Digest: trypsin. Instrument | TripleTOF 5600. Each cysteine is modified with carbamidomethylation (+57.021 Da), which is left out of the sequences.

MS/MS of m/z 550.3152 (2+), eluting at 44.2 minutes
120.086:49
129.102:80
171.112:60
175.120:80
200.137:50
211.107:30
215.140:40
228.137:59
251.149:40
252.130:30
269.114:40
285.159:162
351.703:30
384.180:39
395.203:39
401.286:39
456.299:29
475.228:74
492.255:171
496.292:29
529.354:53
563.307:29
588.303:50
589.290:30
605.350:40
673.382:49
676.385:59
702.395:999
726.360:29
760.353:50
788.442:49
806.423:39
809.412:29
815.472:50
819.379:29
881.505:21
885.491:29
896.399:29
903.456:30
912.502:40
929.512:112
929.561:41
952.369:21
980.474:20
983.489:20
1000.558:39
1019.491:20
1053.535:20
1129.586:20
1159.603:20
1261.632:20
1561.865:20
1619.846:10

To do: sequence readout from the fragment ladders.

The precursor, m/z 550.3152 with charge state 2+, has neutral mass 1098.616 Da.

y series, C-terminal end first, starting from the mass of water plus a proton (19.018):
y1 175.120: +156.102 = R
y3 395.203: +220.083 = a gap that could be G + Y
y4 492.255: +97.052 = P
y5 605.350: +113.095 = L/I
y6 702.395: +97.045 = P
y7 815.472: +113.077 = L/I
y8 929.512: +114.040 = N
y9 1000.558: +71.046 = A
From the last y ion to the intact peptide (MH+): 99.07 = V

b ladder, read from the N-terminal end, beginning with a proton (1.007):
b2 171.112: +170.105 = a gap that could be A + V, or G + L/I
b3 285.159: +114.047 = N

Combined: VANLPLP(220.083 Da)R. These steps give only the mass of each gap. Read L as L or I.

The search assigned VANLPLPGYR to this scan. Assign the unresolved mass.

- GY: calculated 220.085, observed 220.083
Peptide mass: 1098.619 Da (calculated).

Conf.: confident
Peak identities: b2 = 171.11 | y1 = 175.12 | b3 = 285.16 | y6²⁺ = 351.70 | y3 = 395.20 | y4-NH3 = 475.23 | y4 = 492.26 | y5-NH3 = 588.30 | y5 = 605.35 | y6 = 702.40 | y7 = 815.47 | y8-NH3 = 912.50 | y8 = 929.51 | y9 = 1000.56